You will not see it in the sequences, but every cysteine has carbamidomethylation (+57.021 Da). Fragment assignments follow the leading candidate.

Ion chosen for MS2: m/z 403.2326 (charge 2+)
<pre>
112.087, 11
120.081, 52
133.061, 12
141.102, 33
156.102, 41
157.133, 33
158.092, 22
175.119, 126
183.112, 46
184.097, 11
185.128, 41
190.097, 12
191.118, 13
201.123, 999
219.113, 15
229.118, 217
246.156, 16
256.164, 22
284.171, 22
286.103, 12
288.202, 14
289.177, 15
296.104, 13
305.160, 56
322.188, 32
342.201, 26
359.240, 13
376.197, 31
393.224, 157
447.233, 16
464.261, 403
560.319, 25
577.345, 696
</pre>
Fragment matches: 112.087 [immonium R-NH3], 120.081 [immonium F], 157.133 [internal LA-CO], 158.092 [y1-NH3], 175.119 [y1], 185.128 [internal LA], 191.118 [internal AF-CO], 201.123 [a2], 219.113 [internal AF], 229.118 [b2], 246.156 [y2], 289.177 [y5²⁺], 359.240 [y3], 577.345 [y5]
Best candidate: LDAFLAR
Confidence: 40%
Other possibilities: IDAFIAR 40%
These differ only by I and L, which have the same mass.
Precursor neutral mass: 804.451 Da

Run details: Sample species: Marchantia polymorpha. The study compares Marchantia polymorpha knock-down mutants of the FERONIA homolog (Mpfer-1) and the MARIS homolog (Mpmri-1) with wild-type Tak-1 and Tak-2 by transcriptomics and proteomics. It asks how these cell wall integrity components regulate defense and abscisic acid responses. Conditions of this sample: run type: fraction series; material: thallus with rhizoids; pooled conditions: Tak-1, Tak-2, Mpfer-1, Mpmri-1; extract: strong cation exchange fractionation; fraction: SCX fraction 8. Proteolysis: trypsin. Acquisition: HCD on Q Exactive Plus.